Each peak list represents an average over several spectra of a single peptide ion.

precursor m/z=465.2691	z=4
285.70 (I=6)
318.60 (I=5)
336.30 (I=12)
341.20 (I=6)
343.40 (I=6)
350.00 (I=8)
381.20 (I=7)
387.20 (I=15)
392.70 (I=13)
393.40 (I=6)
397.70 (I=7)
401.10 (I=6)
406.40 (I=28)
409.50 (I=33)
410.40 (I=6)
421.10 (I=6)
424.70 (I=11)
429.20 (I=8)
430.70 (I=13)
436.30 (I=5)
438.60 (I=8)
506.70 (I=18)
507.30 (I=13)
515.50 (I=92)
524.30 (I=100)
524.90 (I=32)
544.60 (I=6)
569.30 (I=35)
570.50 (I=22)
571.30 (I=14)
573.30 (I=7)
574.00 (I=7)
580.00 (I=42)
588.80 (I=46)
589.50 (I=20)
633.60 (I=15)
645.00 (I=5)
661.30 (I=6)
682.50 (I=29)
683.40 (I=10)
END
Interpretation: KVLLDIEQTFTARPAR
Posterior probability: 99%
Mods: none | Chemical formula: C83H140N24O24 | Explained intensity: 39%
Assignments: y9++ = 524.30, y10++ = 588.80, b5 = 569.30, b6 = 682.50, b7++ = 406.40, y6++ = 336.30, b6 isotope = 683.40, b3 = 341.20, y3 = 343.40, b4-H2O = 436.30, b11++ = 645.00

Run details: Sample origin: Schizosaccharomyces pombe. Fragmentation mode: CID. Expect fragment mass errors of up to 0.5 m/z.